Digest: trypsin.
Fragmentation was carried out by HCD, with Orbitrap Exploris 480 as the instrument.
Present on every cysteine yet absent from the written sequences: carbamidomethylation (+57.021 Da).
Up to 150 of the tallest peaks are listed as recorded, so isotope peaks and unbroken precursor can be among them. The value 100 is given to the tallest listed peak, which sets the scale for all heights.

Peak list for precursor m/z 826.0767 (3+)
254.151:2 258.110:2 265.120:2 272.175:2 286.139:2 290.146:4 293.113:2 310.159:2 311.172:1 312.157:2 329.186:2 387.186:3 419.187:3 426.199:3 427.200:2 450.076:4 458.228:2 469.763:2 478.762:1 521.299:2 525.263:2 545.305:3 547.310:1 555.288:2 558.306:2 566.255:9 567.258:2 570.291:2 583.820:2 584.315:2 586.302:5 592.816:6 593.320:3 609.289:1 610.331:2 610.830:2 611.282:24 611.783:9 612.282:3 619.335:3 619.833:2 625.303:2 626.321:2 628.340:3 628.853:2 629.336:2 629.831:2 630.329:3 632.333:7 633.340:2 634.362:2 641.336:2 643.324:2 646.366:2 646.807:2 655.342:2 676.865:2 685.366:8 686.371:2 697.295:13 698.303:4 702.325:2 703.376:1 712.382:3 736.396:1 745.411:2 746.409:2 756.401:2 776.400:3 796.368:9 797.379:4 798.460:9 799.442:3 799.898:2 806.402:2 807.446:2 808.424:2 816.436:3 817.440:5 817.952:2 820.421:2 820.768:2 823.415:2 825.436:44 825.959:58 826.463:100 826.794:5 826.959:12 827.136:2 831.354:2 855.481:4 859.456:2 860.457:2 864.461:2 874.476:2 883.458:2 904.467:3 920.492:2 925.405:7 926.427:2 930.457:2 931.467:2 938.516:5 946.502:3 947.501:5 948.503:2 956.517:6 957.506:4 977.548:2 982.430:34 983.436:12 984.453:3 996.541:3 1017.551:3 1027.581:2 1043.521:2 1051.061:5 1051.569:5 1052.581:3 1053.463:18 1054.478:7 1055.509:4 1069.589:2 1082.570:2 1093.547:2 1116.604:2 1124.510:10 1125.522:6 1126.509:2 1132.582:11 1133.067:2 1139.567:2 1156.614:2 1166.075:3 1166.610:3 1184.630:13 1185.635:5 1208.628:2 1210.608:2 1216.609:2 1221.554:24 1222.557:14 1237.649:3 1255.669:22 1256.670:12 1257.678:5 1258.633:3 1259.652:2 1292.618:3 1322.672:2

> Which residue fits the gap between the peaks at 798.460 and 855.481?
Delta = 57.021; match: glycine (G) (residue mass 57.021).

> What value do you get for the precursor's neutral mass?
The expression (m/z − 1.00728) × 3 evaluates to 2475.208 Da.

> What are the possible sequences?
* STFLHVLGTLDAPAAGEVMFEDR: 99%

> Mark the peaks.
y8: 982.430
y11: 1221.554
y11++: 611.282
b12: 1255.669
y9: 1053.463
y11 M+1: 1222.557
y5: 697.295
b11: 1184.630
b12 M+1: 1256.670
y8 M+1: 983.436
y10: 1124.510
b7: 798.460
y11++ M+1: 611.783
y6: 796.368
y4: 566.255
b6: 685.366
y7: 925.405
b9: 956.517
b11++: 592.816
y10 M+1: 1125.522
b9-H2O: 938.516
b12 M+2: 1257.678
b5: 586.302
b11 M+1: 1185.635
y2: 290.146
y5 M+1: 698.303
b8: 855.481
y3: 419.187
b11-H2O: 1166.610
internal PAAGE: 426.199
b12-H2O: 1237.649
y11++ M+2: 612.282
b16++: 776.400
b14++: 712.382
b12++: 628.340
b11++ M+1: 593.320
y12: 1292.618
b12-H2O++: 619.335
internal GTLD: 387.186
b6 M+1: 686.371
y4 M+1: 567.258
internal AGE: 258.110
b10: 1069.589
b13++: 676.865
b11-H2O++: 583.820
b12-H2O++ M+1: 619.833
y12++: 646.807
b9-H2O++: 469.763
internal PAAGE M+1: 427.200
internal PAAGEV: 525.263
a5: 558.306
internal GEV: 286.139
internal APAA: 311.172
b14-H2O++: 703.376
b9++: 478.762